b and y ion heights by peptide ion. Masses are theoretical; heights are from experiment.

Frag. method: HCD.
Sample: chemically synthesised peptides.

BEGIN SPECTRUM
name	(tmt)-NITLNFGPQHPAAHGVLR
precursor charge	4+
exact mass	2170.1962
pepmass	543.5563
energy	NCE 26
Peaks
543.30: I = 100 y10(2+)
620.34: I = 88 y12(2+)
591.83: I = 58 y11(2+)
693.87: I = 58 y13(2+)
750.89: I = 52 y14(2+)
558.34: I = 44 b3
785.47: I = 43 b5
671.43: I = 30 b4
820.48: I = 23 y8
462.92: I = 21 y13(3+)
413.90: I = 20 y12(3+)
457.30: I = 20 b2
394.89: I = 16 y11(3+)
479.27: I = 13 y9(2+)
410.74: I = 11 y8(2+)
807.44: I = 11 y15(2+)
500.93: I = 9 y14(3+)
444.29: I = 7 y4
932.54: I = 4 b6
957.54: I = 4 y9
989.56: I = 4 b7
344.21: I = 3 b1
538.63: I = 3 y15(3+)
581.35: I = 3 y5
795.93: I = 3 b13(2+)
291.18: I = 2 y5(2+)
319.85: I = 1 y9(3+)
676.37: I = 1 b10(2+)
END SPECTRUM

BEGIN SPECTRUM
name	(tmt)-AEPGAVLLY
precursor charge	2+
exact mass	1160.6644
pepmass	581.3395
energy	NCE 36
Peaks
754.43: I = 100 b6
655.36: I = 80 b5
867.51: I = 34 b7
430.25: I = 18 b2
584.32: I = 11 b4
295.17: I = 6 y2
182.08: I = 5 y1
301.21: I = 2 b1
980.60: I = 1 b8
END SPECTRUM

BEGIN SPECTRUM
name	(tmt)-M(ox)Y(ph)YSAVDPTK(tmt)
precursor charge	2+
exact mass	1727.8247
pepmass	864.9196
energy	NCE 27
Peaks
574.38: I = 100 y3
1155.46: I = 40 b7
689.40: I = 7 y4
376.28: I = 6 y1
1040.44: I = 4 b6
377.21: I = 2 b1
620.24: I = 2 b2
783.30: I = 2 b3
788.47: I = 2 y5
859.51: I = 2 y6
946.54: I = 2 y7
870.33: I = 1 b4
941.37: I = 1 b5
1109.60: I = 1 y8
END SPECTRUM

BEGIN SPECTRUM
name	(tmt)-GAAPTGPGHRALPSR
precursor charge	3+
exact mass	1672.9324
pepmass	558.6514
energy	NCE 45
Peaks
429.27: I = 100 b3
175.12: I = 78 y1
358.23: I = 47 b2
543.32: I = 35 y5
684.39: I = 27 b6
359.20: I = 26 y3
566.31: I = 15 b10(2+)
287.19: I = 14 b1
627.37: I = 14 b5
1131.62: I = 13 b10
838.46: I = 11 b8
623.34: I = 9 y12(2+)
472.29: I = 8 y4
975.52: I = 7 b9
526.32: I = 6 b4
601.83: I = 5 b11(2+)
658.86: I = 5 y13(2+)
750.42: I = 4 b14(2+)
418.75: I = 3 y7(2+)
524.29: I = 3 y10(2+)
574.82: I = 3 y11(2+)
262.15: I = 2 y2
END SPECTRUM

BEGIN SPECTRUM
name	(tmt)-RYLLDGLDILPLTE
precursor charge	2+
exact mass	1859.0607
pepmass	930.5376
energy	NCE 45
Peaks
588.33: I = 100 b8(2+)
890.53: I = 48 b5
1175.66: I = 44 b8
249.11: I = 36 y2
148.06: I = 19 y1
386.27: I = 17 b1
530.82: I = 10 b7(2+)
947.55: I = 9 b6
775.50: I = 8 b4
459.24: I = 6 y4
662.42: I = 6 b3
549.33: I = 5 b2
1060.64: I = 4 b7
END SPECTRUM

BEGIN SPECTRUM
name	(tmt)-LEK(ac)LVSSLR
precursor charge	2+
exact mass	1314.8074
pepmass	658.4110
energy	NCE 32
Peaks
175.12: I = 100 y1
755.49: I = 59 b4
854.55: I = 58 b5
973.57: I = 58 y8
472.30: I = 51 b2
343.25: I = 49 b1
642.40: I = 49 b3
844.53: I = 38 y7
941.59: I = 27 b6
427.78: I = 23 b5(2+)
462.27: I = 21 y4
674.42: I = 21 y6
561.34: I = 20 y5
1028.62: I = 20 b7
1141.70: I = 19 b8
378.25: I = 13 b4(2+)
375.24: I = 11 y3
471.30: I = 11 b6(2+)
288.20: I = 10 y2
END SPECTRUM

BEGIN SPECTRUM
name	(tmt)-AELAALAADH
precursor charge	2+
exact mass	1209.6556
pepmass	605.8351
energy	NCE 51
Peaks
156.08: I = 100 y1
430.25: I = 44 b2
614.37: I = 37 b4
543.33: I = 30 b3
301.21: I = 20 b1
685.41: I = 18 b5
271.10: I = 14 y2
342.14: I = 2 y3
798.49: I = 2 b6
END SPECTRUM

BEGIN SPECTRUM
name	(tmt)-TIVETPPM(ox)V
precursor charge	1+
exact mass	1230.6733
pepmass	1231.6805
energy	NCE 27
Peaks
773.46: I = 100 b5
459.23: I = 57 y4
672.41: I = 34 b4
543.37: I = 15 b3
444.30: I = 8 b2
560.27: I = 6 y5
362.17: I = 4 y3
870.51: I = 4 b6
331.22: I = 3 b1
1114.60: I = 3 b8
END SPECTRUM

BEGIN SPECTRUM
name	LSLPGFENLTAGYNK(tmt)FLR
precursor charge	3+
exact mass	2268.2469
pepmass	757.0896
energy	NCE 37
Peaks
978.53: I = 100 y15(2+)
649.87: I = 98 y9(2+)
930.00: I = 92 y14(2+)
763.44: I = 74 y11(2+)
827.96: I = 58 y12(2+)
175.12: I = 48 y1
706.42: I = 41 y10(2+)
1298.74: I = 40 y9
599.35: I = 38 y8(2+)
901.49: I = 37 y13(2+)
1126.66: I = 36 y7
1197.69: I = 35 y8
201.12: I = 34 b2
563.83: I = 22 y7(2+)
288.20: I = 13 y2
1411.83: I = 10 y10
906.57: I = 8 y5
1069.64: I = 8 y6
971.52: I = 7 b9
1525.87: I = 7 y11
435.27: I = 6 y3
535.32: I = 5 y6(2+)
453.79: I = 4 y5(2+)
1654.91: I = 3 y12
396.77: I = 2 y4(2+)
792.53: I = 2 y4
END SPECTRUM